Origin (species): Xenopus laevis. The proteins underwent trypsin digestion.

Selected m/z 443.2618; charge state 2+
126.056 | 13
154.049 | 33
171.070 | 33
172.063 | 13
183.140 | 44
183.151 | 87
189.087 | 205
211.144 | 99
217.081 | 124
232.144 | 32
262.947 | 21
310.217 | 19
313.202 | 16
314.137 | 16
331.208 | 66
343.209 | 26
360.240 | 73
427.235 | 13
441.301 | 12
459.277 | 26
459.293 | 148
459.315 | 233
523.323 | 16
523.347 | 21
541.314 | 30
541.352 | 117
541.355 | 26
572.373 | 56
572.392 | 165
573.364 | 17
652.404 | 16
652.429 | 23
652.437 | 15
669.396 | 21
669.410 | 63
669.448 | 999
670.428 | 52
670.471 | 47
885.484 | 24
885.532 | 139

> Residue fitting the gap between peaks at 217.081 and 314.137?
The gap is 97.056, which matches proline (P), residue mass 97.053.

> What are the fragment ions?
y3: 360.240
y4: 459.293
y5: 572.392
y6: 669.448
b2: 217.081
b3: 314.137
b4: 427.235
y3-NH3: 343.209
y4-H2O: 441.301
y6-NH3: 652.404
a2: 189.087
p: 885.532
int PL-CO: 183.151
int PL: 211.144
int PLV: 310.217
int VGR: 313.202

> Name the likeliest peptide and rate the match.
SEPLVGRK
Match confidence: firm, 98%

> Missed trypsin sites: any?
Missed sites: 1, after R7.

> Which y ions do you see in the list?
y3, y4, y5 and y6.

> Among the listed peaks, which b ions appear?
b2, b3 and b4.

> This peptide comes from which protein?
Fibronectin (fn1, Q91740), residues 2073 to 2080 (other genes whose proteins hold it: 3).